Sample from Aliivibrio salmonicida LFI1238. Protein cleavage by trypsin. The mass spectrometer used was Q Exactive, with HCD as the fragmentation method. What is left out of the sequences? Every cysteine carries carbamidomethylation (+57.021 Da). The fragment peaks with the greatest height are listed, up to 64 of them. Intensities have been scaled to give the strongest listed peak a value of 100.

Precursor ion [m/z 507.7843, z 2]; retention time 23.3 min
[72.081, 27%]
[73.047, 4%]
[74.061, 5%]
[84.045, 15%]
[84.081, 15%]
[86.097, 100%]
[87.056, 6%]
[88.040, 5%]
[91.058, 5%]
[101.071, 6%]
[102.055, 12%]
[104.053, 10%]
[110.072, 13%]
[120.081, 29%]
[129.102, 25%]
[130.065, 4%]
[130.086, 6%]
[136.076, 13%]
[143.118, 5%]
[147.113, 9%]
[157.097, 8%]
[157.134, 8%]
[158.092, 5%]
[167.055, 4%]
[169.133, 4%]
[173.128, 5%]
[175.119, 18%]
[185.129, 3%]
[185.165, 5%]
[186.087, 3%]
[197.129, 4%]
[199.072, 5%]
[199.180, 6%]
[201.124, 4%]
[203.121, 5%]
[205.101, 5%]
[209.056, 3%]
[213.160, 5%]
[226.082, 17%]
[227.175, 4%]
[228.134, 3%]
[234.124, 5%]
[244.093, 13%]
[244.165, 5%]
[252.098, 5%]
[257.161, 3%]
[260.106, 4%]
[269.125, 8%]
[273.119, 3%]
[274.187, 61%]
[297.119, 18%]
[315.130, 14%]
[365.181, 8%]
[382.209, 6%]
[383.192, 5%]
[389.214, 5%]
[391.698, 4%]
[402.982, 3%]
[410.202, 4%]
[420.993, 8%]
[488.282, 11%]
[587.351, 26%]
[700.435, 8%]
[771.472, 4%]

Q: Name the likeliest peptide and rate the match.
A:
1) ENAIVVDVR, 99%

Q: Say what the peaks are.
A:
175.119: y1+
274.187: y2+
389.214: y3+
488.282: y4+
587.351: y5+
700.435: y6+
771.472: y7+
244.093: b2+
315.130: b3+
158.092: y1-NH3+
257.161: y2-NH3+
226.082: b2-H2O+
297.119: b3-H2O+
410.202: b4-H2O+
102.055: a1+
157.134: internal-AI-CO
185.129: internal-AI
185.165: internal-IV-CO
186.087: internal-NA
213.160: internal-IV
72.081: V immonium
84.045: E-H2O immonium
86.097: L/I immonium
87.056: N immonium
88.040: D immonium

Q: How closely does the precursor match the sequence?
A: The calculated value is m/z 507.7826, and the resulting error is +3.4 ppm.

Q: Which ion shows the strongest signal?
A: That peak, m/z 86.097, is L/I immonium: the immonium ion of leucine or isoleucine.

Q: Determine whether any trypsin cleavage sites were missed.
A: There are none.

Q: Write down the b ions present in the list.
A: b2 and b3.